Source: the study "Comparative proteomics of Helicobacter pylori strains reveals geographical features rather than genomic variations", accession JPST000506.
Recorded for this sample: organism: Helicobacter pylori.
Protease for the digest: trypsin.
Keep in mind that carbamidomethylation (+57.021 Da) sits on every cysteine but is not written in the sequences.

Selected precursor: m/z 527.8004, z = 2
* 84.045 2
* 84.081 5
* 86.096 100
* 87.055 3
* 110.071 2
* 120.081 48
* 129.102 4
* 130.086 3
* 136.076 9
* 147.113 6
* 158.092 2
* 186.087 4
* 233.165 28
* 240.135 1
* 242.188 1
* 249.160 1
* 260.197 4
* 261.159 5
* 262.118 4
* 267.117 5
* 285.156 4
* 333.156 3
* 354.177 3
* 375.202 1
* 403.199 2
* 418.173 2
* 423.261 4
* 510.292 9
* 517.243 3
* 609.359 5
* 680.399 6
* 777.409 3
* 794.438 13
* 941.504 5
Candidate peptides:
- IFNAVSYLK, low, 50%
- LFNAVSYLK, low, 50%
Matched peaks for the first candidate:
imm(K-17): 84.081
imm(L/I): 86.096
imm(N): 87.055
imm(F): 120.081
y1-18: 129.102
y1-17: 130.086
imm(Y): 136.076
y1: 147.113
int NA-28: 158.092
int NA: 186.087
a2: 233.165
y2-18: 242.188
y2: 260.197
b2: 261.159
int FN: 262.118
int NAV: 285.156
int FNA: 333.156
b3: 375.202
y3: 423.261
y4: 510.292
y5: 609.359
y6: 680.399
y7-17: 777.409
y7: 794.438
y8: 941.504